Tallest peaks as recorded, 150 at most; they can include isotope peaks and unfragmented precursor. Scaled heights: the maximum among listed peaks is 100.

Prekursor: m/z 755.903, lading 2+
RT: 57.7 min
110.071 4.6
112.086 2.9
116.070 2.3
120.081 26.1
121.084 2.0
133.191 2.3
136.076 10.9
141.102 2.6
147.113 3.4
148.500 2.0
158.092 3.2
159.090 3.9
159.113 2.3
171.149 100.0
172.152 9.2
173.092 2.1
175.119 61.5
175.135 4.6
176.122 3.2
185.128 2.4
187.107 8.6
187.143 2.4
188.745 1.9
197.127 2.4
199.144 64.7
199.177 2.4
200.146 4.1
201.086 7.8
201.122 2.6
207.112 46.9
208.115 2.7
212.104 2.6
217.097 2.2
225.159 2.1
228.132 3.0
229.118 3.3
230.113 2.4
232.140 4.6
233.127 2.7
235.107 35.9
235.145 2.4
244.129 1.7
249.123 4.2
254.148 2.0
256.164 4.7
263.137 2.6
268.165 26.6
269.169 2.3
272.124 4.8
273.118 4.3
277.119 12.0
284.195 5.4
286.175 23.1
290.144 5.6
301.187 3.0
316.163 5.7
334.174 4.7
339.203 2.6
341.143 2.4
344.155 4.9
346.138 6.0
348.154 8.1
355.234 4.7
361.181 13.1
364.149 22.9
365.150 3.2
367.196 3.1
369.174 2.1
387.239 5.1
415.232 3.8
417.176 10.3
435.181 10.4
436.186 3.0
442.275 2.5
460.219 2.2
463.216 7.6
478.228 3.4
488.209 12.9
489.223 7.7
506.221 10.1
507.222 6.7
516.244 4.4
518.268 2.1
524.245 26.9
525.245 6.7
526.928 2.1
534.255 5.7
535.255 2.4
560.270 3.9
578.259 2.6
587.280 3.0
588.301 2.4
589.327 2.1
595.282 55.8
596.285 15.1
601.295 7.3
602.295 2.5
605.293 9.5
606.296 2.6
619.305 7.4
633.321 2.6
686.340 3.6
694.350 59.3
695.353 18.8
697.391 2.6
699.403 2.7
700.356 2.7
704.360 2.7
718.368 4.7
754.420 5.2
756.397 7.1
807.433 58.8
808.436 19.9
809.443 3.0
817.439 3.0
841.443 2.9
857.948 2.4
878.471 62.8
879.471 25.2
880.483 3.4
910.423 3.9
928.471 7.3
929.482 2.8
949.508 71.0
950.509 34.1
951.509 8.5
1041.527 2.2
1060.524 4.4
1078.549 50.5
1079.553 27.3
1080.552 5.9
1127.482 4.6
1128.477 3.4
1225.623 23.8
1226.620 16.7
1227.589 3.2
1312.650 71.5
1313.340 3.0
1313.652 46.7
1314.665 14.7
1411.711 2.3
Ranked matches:
1. VVSFEAALVAYADR 0.99
Modifications: none
Bonds covered: 13 of 13
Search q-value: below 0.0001
Residues whose order the peaks leave open: none
Interpreted peaks: 112.086 [immonium R-NH3], 120.081 [immonium F], 121.084 [immonium F+i], 136.076 [immonium Y], 158.092 [y1-NH3], 159.113 [internal VS-CO], 171.149 [a2], 172.152 [a2+i], 173.092 [internal EA-CO], 175.119 [y1], 176.122 [y1+i], 185.128 [internal AL], 187.107 [internal VS], 199.144 [b2], 200.146 [b2+i], 201.086 [internal EA], 207.112 [internal SF-CO], 208.115 [internal SF-CO+i], 217.097 [internal SF-H2O], 235.107 [internal SF], 249.123 [internal FE-CO], 256.164 [internal AAL], 268.165 [b3-H2O], 269.169 [b3-H2O+i], 272.124 [internal EAA], 273.118 [y2-NH3], 277.119 [internal FE], 284.195 [internal ALV], 286.175 [b3], 290.144 [y2], 316.163 [internal VSF-H2O], 334.174 [internal VSF], 344.155 [y3-NH3], 346.138 [internal SFE-H2O], 348.154 [internal FEA], 355.234 [internal AALV], 361.181 [y3], 364.149 [internal SFE], 365.150 [internal SFE+i], 415.232 [b4-H2O], 463.216 [internal VSFE], 524.245 [y4], 525.245 [y4+i], 578.259 [y5-NH3], 595.282 [y5], 596.285 [y5+i], 633.321 [b6], 694.350 [y6], 695.353 [y6+i], 704.360 [b7], 807.433 [y7], 808.436 [y7+i], 809.443 [y7+2i], 817.439 [b8], 878.471 [y8], 879.471 [y8+i], 949.508 [y9], 950.509 [y9+i], 951.509 [y9+2i], 1078.549 [y10], 1079.553 [y10+i], 1080.552 [y10+2i], 1225.623 [y11], 1226.620 [y11+i], 1312.650 [y12], 1313.652 [y12+i], 1314.665 [y12+2i], 1411.711 [y13]

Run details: Protein cleavage by trypsin. Mass spectrometer Q Exactive, fragmentation HCD.